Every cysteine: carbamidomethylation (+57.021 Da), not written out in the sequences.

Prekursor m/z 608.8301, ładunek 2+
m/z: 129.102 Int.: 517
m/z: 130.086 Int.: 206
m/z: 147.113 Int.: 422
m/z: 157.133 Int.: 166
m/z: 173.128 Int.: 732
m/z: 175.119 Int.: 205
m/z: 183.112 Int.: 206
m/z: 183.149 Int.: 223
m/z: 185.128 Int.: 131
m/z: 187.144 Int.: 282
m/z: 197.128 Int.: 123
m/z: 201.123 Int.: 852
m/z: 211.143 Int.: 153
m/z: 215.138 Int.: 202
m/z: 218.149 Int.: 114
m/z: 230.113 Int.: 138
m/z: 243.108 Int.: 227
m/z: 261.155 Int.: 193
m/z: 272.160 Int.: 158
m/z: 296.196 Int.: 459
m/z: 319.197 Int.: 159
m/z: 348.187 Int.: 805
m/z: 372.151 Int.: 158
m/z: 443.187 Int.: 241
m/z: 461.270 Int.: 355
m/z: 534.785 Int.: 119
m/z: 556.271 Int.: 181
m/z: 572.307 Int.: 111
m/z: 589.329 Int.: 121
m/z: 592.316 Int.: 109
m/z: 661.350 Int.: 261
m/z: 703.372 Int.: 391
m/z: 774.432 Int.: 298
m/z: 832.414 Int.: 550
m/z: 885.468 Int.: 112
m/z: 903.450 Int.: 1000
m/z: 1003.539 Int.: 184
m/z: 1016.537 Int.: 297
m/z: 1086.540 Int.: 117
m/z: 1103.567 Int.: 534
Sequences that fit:
- ISLAENQISNK (prob. 0.99)
Modifications: none
Intensity explained: 76%
From protein: NLR family CARD domain-containing protein 3 (NLRC3, Q7RTR2)
Location: 671-681
Taxon: Homo sapiens
Precursor neutral mass: 1215.646 Da
Fragment matches:
m/z: 129.102 Int.: 517 y1-H2O+
m/z: 130.086 Int.: 206 y1-NH3+
m/z: 147.113 Int.: 422 y1+
m/z: 157.133 Int.: 166 LA-CO internal
m/z: 173.128 Int.: 732 a2+
m/z: 175.119 Int.: 205 unknown
m/z: 183.112 Int.: 206 b2-H2O+
m/z: 183.149 Int.: 223 unknown
m/z: 185.128 Int.: 131 LA internal
m/z: 187.144 Int.: 282 unknown
m/z: 197.128 Int.: 123 unknown
m/z: 201.123 Int.: 852 b2+
m/z: 211.143 Int.: 153 unknown
m/z: 215.138 Int.: 202 unknown
m/z: 218.149 Int.: 114 unknown
m/z: 230.113 Int.: 138 unknown
m/z: 243.108 Int.: 227 NQ internal
m/z: 261.155 Int.: 193 y2+
m/z: 272.160 Int.: 158 SLA internal
m/z: 296.196 Int.: 459 b3-H2O+
m/z: 319.197 Int.: 159 unknown
m/z: 348.187 Int.: 805 y3+
m/z: 372.151 Int.: 158 ENQ internal
m/z: 443.187 Int.: 241 AENQ internal
m/z: 461.270 Int.: 355 y4+
m/z: 534.785 Int.: 119 unknown
m/z: 556.271 Int.: 181 unknown
m/z: 572.307 Int.: 111 y5-NH3+
m/z: 589.329 Int.: 121 y5+
m/z: 592.316 Int.: 109 unknown
m/z: 661.350 Int.: 261 unknown
m/z: 703.372 Int.: 391 y6+
m/z: 774.432 Int.: 298 unknown
m/z: 832.414 Int.: 550 y7+
m/z: 885.468 Int.: 112 unknown
m/z: 903.450 Int.: 1000 y8+
m/z: 1003.539 Int.: 184 unknown
m/z: 1016.537 Int.: 297 y9+
m/z: 1086.540 Int.: 117 y10-NH3+
m/z: 1103.567 Int.: 534 y10+

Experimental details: Species sampled: Homo sapiens. The sample: clinical group: histologically normal; time: adult; material: CD8+ T cells; extract: SDS-PAGE gel protein fractionation; method: gel fractionation, LTQ Orbitrap Elite; fraction: 08. Digestion protease: trypsin. Fragmentation = HCD.